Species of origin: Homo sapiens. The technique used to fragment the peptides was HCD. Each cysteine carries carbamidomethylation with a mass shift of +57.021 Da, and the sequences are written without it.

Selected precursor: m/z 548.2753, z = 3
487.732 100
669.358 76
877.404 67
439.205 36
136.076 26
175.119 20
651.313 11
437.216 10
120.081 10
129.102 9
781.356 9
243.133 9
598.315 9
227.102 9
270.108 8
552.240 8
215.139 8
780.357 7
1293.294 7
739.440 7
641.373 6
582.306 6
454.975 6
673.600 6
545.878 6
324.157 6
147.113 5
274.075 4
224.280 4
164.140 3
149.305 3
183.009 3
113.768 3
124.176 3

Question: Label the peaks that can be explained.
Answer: 175.119 -> y1 +R, 437.216 -> y3 +FD, 552.240 -> y4 +D, 651.313 -> y5 +V, 780.357 -> y6 +E, 877.404 -> y7 +P, 439.205 -> y7²⁺, 487.732 -> y8²⁺ +P, 598.315 -> b6, 669.358 -> b7 +A, 227.102 -> internal-PE, 270.108 -> internal-PGD, 324.157 -> internal-PPE, 120.081 -> F immonium

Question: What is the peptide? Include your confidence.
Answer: KPGDSLAPPEVDFDR
Reliability: almost certain, 99%
Other contenders: none

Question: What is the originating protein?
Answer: UBX domain-containing protein 11 (UBXN11, Q5T124), residues 185 to 199.

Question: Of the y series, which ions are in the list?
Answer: y1, y3, y4, y5, y6, y7 and y8.